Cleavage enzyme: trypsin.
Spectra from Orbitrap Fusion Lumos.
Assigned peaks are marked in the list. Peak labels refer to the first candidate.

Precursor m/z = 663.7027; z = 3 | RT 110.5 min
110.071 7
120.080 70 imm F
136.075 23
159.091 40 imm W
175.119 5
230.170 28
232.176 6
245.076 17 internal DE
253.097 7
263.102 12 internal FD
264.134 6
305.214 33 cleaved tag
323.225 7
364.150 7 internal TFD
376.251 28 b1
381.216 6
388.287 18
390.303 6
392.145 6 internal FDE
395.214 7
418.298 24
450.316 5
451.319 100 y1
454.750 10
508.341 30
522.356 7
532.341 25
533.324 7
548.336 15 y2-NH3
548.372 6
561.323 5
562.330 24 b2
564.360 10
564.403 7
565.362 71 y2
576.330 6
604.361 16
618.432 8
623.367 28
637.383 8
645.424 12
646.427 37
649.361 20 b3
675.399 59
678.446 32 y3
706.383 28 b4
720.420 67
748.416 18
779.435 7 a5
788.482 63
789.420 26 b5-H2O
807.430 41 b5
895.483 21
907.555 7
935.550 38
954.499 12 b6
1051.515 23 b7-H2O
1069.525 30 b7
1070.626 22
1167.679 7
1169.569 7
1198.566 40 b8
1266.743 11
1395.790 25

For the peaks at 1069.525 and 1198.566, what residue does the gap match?
Here the gap is 129.041, a match for glutamate (E) with its residue mass of 129.043.

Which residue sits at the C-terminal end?
Lysine [K].

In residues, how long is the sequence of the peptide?
Its length is 12 residues.

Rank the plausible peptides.
1. [TMTpro]-AWSGTFDELLNK[TMTpro] 99%

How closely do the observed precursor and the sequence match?
Error -0.1 ppm vs. calculated m/z 663.7028.

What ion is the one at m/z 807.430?
The peak at m/z 807.430 belongs to b5, i.e. the first 5 residues (AWSGT), charge 1+.

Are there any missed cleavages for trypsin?
No missed cleavages.

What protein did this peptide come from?
Cationic amino acid transporter 2 (Slc7a2, P18581), residues 133 to 144.